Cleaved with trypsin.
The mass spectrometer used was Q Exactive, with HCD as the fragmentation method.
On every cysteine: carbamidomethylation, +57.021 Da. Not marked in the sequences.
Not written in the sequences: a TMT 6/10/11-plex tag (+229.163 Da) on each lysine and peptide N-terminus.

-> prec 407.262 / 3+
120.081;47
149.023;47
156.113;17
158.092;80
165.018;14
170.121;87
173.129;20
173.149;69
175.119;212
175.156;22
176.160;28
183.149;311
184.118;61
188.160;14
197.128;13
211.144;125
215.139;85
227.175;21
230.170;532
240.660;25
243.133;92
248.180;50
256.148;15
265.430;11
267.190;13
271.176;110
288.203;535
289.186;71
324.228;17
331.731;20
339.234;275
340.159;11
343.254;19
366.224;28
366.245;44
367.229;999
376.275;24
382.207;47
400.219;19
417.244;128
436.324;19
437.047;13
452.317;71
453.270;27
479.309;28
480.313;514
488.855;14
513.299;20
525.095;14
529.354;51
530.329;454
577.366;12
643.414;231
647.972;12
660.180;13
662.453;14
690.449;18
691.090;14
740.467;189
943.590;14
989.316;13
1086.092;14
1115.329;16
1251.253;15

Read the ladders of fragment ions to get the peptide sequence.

The precursor, m/z 407.262 with charge state 3+, has neutral mass 1218.764 Da.

y ladder, read from the C-terminal end, beginning with water plus a proton (19.018):
y1 175.119: +156.101 = R
y2 288.203: +113.084 = L/I
y3 417.244: +129.041 = E
y4 530.329: +113.085 = L/I
y5 643.414: +113.085 = L/I
y6 740.467: +97.053 = P
MH+ exceeds the last y ion by 479.30, corresponding to tentatively H + L/I, after taking off the terminal +229.16, order unknown

The b series is read from the N-terminus and starts from a proton (1.007):
b1 367.229: +366.222 = H with the terminal +229.16
b2 480.313: +113.084 = L/I
b3 577.366: +97.053 = P
b4 690.449: +113.083 = L/I

The spectrum is assigned to HLPIIEIR, calculated mass 1218.765 Da. Telling L from I takes more than these masses.

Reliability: 0.99
Annotated peaks: y1 175.12, y2 288.20, y3 417.24, y4 530.33, y5 643.41, y6 740.47, b1 367.23, b1(2+) 184.12, b2 480.31, b2(2+) 240.66, b3 577.37, b3(2+) 289.19, b4 690.45, y1-NH3 158.09, y2-NH3 271.18, y3-NH3 400.22, y4-NH3 513.30, a1 339.23, a2 452.32, a4 662.45, int(LP-CO) 183.15, int(LP) 211.14, int(IE-CO) 215.14, int(II) 227.18, int(IE) 243.13, int(LPI) 324.23, int(PIIE) 453.27, tag ion 230.17